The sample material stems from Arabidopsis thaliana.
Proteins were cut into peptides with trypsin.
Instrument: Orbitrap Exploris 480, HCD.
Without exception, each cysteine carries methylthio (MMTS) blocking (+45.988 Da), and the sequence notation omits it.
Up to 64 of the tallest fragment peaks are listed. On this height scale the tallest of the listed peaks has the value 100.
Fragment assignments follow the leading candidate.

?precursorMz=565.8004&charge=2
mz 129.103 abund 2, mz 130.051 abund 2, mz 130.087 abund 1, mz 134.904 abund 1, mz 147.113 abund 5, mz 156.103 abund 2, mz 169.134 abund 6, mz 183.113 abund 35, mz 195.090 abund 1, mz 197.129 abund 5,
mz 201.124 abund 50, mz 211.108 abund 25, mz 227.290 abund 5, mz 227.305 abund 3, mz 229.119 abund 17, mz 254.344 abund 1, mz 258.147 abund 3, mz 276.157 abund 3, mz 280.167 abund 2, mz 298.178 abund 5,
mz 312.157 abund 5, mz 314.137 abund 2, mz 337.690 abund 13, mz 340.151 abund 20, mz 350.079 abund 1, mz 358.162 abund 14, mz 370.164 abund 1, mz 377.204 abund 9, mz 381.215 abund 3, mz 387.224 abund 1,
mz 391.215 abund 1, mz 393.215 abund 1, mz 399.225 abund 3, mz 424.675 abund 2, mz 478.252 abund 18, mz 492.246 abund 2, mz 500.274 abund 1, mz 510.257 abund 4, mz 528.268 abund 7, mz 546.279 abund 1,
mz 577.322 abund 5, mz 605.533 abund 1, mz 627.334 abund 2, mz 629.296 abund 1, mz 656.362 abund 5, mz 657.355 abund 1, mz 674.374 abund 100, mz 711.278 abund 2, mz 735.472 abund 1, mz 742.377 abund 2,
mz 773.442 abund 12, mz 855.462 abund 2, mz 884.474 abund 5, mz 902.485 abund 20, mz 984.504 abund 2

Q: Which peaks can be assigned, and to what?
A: 147.113 y1+ +K, 276.157 y2+ +E, 377.204 y3+ +T, 478.252 y4+ +T, 577.322 y5+ +V, 674.374 y6+ +P, 337.690 y6++, 773.442 y7+ +V, 387.224 y7++, 902.485 y8+ +E, 229.119 b2+ +EV, 358.162 b3+ +E, 129.103 y1-H2O+, 130.087 y1-NH3+, 258.147 y2-H2O+, 656.362 y6-H2O+, 884.474 y8-H2O+, 211.108 b2-H2O+, 340.151 b3-H2O+, 201.124 a2+, 169.134 internal VP-CO, 197.129 internal VP, 280.167 internal PVT-H2O, 298.178 internal PVT, 399.225 internal PVTT, 528.268 internal PVTTE

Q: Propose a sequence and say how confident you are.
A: EVEVPVTTEK
Est. probability: 0.99

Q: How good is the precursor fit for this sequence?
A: Theoretical m/z = 565.8006, thus error = -0.4 ppm.

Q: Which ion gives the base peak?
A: m/z 674.374 is labelled y6+, which refers to the last 6 residues (PVTTEK), charge 1+.